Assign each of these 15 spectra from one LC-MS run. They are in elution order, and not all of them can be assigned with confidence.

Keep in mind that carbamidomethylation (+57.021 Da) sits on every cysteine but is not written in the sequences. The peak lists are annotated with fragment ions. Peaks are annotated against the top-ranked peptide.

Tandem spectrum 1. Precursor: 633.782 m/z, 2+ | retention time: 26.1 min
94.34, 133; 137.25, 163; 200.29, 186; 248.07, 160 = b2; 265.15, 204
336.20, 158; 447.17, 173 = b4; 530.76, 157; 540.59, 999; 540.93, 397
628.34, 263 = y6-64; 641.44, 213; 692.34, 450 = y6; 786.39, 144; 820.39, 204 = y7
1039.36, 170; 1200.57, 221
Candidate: SCQAQPTTM[+15.9949]AR 0.80 or anything else 0.20

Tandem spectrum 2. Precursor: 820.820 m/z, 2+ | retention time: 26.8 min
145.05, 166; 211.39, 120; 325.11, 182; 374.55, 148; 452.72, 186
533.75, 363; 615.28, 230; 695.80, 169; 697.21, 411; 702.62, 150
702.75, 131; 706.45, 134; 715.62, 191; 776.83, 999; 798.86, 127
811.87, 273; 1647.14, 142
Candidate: unknown

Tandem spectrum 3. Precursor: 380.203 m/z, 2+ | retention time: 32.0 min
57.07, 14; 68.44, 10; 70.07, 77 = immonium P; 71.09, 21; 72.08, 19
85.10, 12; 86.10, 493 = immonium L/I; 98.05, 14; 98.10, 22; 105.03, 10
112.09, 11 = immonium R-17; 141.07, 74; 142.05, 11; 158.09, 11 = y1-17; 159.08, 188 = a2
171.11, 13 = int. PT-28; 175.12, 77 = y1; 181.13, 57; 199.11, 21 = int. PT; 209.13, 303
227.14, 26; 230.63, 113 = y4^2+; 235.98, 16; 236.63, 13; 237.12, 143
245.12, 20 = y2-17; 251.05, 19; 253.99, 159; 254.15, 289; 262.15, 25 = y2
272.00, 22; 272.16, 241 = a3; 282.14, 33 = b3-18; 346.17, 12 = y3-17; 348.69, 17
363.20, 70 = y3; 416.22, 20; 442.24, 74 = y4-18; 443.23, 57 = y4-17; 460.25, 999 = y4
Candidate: GEIPTSR 0.75 or anything else 0.25

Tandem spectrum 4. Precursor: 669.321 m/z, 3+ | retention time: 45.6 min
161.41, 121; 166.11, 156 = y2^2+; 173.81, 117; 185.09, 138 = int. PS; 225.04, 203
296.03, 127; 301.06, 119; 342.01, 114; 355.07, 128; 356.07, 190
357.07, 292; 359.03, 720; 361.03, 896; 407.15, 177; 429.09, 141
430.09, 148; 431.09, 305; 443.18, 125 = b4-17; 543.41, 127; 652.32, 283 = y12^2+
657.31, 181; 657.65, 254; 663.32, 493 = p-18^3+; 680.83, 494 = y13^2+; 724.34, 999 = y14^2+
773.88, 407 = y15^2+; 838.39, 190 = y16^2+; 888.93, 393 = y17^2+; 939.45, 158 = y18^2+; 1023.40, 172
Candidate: QTTEVSGPSAPTSSETDRR 0.90
Modified residues: none; Formula: C79H132N26O35; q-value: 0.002

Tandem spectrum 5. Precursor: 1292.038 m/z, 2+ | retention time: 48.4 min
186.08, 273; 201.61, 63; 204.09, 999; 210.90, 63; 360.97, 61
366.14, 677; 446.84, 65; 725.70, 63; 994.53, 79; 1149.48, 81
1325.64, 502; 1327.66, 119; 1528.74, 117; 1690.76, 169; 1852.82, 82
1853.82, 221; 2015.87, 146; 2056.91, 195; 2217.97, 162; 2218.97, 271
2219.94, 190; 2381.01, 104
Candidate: unidentified

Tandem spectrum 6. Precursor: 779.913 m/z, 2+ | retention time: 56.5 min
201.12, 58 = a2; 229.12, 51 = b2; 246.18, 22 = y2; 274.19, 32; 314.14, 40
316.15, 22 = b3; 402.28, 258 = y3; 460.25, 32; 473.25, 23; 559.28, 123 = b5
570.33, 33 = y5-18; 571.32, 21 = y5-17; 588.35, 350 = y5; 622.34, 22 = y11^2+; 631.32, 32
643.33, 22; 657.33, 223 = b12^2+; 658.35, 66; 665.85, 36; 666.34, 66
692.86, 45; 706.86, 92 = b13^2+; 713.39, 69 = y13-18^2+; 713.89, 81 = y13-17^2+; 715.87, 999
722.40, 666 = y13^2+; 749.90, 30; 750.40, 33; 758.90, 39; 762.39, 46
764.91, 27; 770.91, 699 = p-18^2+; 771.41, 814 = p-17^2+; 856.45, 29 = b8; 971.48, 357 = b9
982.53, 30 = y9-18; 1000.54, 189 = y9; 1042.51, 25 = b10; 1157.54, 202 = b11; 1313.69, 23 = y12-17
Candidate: DISSRPLSDADRVK 0.99
Modified residues: none; Formula: C64H111N21O24; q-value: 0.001

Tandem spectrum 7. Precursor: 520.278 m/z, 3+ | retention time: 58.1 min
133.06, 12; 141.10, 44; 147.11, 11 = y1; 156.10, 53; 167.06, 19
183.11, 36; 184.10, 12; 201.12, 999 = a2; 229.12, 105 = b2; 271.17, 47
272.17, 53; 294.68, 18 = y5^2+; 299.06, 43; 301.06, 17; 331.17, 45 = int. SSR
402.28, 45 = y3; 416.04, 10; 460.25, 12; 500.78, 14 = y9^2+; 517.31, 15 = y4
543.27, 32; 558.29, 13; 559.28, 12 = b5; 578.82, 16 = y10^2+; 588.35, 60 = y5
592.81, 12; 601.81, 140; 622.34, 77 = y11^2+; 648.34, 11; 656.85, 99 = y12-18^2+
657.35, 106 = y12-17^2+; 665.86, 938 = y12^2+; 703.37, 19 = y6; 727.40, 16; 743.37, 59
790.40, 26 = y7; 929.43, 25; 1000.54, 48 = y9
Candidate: DISSRPLSDADRVK 0.99
Modified residues: none; Formula: C64H111N21O24; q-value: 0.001

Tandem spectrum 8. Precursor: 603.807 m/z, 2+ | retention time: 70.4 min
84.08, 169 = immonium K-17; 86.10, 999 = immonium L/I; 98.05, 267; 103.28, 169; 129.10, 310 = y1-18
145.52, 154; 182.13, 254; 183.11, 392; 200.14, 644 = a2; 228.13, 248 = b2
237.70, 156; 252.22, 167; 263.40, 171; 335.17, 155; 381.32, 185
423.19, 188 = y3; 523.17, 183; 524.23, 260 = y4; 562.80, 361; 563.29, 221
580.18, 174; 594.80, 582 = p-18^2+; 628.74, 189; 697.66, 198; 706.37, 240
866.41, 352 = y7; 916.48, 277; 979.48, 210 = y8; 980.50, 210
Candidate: QVLDNLTM[+15.9949]EK 0.60 or anything else 0.40

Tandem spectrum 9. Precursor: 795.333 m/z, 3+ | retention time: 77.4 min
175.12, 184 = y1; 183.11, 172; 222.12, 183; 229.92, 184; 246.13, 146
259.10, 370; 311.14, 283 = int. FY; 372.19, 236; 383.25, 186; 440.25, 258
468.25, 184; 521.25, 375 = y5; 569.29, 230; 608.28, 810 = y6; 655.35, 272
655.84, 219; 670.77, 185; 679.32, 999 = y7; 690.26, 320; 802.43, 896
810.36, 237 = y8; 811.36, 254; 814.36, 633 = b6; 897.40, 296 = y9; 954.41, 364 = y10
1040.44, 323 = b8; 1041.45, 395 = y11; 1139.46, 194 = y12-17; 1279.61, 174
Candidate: ARFYM[+15.9949]EPETSDSGSMASGSMAR 0.90
Modified residues: oxidation on M5; Formula: C96H150N28O37S3; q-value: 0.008

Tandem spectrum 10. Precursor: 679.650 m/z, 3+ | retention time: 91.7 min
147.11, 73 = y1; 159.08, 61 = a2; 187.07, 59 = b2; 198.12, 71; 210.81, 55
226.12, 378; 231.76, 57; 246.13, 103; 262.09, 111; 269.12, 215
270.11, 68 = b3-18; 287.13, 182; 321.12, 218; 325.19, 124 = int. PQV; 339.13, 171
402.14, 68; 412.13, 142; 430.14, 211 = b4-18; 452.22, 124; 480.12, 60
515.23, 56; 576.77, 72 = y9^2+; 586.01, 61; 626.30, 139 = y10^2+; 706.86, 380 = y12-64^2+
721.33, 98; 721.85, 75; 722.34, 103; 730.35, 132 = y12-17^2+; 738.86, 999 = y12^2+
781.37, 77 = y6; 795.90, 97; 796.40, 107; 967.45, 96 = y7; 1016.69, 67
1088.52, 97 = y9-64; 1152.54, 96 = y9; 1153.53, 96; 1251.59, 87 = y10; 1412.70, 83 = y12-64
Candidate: EGTCLPQVGQWNMM[+15.9949]NKK 0.45 or EGTCLPQVGQWNM[+15.9949]MNKK 0.40
These differ only in where the modification sits.

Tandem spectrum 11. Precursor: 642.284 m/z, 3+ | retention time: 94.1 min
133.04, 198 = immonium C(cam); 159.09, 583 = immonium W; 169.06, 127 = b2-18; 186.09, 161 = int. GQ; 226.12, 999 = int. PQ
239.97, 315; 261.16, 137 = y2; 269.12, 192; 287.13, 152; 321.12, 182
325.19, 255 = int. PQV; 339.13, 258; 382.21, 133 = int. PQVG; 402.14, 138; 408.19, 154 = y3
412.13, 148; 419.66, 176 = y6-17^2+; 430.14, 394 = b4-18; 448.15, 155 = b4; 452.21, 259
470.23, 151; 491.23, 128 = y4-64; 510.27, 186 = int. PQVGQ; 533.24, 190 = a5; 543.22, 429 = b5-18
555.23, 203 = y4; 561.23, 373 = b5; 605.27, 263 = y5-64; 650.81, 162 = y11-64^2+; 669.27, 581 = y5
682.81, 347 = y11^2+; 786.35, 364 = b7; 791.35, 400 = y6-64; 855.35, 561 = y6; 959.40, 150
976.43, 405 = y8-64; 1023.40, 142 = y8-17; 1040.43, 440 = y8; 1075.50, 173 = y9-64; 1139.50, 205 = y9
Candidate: EGTCLPQVGQWNM[+15.9949]M[+15.9949]NK 0.99
Modified residues: oxidation on M13 and oxidation on M14; Formula: C79H125N23O27S3; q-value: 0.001

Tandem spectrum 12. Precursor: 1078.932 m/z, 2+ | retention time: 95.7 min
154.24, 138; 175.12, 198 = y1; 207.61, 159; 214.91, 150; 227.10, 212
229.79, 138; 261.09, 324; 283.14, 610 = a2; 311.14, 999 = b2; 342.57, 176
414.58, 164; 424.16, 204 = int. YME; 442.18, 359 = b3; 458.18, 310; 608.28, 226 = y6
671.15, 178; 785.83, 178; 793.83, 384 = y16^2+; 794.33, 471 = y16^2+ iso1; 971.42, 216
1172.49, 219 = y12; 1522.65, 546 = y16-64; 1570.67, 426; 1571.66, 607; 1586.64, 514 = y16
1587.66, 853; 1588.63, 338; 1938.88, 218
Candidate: FYMEPETSDSGSM[+15.9949]ASGSMAR 0.90
Modified residues: oxidation on M13; Formula: C87H133N23O35S3; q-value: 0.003

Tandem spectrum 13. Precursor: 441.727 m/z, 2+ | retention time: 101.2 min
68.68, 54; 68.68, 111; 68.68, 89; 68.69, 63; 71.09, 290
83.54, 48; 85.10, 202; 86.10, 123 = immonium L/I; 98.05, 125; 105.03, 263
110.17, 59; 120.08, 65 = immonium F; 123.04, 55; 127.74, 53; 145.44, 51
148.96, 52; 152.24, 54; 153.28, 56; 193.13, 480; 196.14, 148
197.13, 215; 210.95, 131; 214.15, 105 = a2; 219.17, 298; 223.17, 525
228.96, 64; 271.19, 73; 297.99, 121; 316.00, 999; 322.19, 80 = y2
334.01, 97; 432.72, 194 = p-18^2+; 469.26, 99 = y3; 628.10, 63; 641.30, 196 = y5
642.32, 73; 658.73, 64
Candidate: QLGDFFR 0.45 or anything else 0.55

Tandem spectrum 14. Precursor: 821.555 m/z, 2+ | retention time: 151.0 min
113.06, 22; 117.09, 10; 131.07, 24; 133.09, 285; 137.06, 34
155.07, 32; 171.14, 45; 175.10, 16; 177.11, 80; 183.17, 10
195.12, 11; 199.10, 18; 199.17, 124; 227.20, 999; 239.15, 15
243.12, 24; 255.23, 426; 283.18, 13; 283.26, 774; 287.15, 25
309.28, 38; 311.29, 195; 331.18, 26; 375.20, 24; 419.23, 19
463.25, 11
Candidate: none found

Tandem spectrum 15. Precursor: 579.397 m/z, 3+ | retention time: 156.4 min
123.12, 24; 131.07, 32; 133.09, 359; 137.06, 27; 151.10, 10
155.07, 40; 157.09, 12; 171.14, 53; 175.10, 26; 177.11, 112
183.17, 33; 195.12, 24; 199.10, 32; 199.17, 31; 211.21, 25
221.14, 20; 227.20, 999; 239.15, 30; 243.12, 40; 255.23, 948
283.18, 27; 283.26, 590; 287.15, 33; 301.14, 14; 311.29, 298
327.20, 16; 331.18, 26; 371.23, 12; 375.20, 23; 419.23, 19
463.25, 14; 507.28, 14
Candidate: unassigned

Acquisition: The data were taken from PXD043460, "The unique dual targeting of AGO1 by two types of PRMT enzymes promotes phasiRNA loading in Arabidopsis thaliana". Organism: Arabidopsis thaliana. The study examines arginine methylation of the Arabidopsis silencing effector AGO1 and the PRMT enzymes responsible. An AGO1 protein band excised from SDS-PAGE was digested and analysed by LC-MS/MS to map symmetric and asymmetric arginine dimethylation sites. Conditions of this sample: extract: in-gel trypsin digest. Digestion enzyme: trypsin. These spectra were measured on Q Exactive.